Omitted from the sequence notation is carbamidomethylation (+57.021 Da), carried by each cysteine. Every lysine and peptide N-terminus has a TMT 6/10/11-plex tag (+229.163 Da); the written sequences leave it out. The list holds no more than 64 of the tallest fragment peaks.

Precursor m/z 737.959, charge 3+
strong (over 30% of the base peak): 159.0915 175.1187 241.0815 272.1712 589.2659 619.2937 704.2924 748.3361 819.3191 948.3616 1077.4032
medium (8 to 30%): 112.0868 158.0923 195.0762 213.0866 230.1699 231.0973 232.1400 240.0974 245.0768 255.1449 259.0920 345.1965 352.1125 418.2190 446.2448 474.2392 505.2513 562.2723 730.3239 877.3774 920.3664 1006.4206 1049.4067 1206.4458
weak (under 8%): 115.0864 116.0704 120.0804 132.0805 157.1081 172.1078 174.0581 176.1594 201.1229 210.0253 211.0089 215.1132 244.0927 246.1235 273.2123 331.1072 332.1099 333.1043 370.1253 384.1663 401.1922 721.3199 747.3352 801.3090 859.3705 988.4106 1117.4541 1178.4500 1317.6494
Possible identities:
1. DEDDDEEEEEEGGSWGR, 99%
Bond coverage: 16 of 16; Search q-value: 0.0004; From protein: HCLS1-associated protein X-1 (HAX1, O00165); Organism: Homo sapiens; Precursor neutral mass: 2210.855 Da
Fragment matches:
imm R-NH3 112.09
y1-H2O 157.11
y1-NH3 158.09
imm W 159.09
y1 175.12
y2-NH3 215.11
tag ion 230.17
EE-CO internal 231.10
y2 232.14
EE-H2O internal 241.08
EGG internal 244.09
ED internal 245.08
EE internal 259.09
b1 345.20
y3-NH3 401.19
y3 418.22
a2 446.24
b2 474.24
y4 505.25
y5 562.27
b3 589.27
y6 619.29
b4 704.29
y7-H2O 730.32
y7 748.34
b5-H2O 801.31
b5 819.32
y8-H2O 859.37
y8 877.38
a6 920.37
b6 948.36
y9-H2O 988.41
y9 1006.42
a7 1049.41
b7 1077.40
y10-H2O 1117.45
a8 1178.45
b8 1206.45

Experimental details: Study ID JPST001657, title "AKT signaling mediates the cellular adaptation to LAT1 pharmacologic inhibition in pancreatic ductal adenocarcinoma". The sample is from Homo sapiens. Conditions of this sample: strain: MIA PaCa-2; material: cells. Proteolytic enzyme: trypsin. The instrument used was Q Exactive.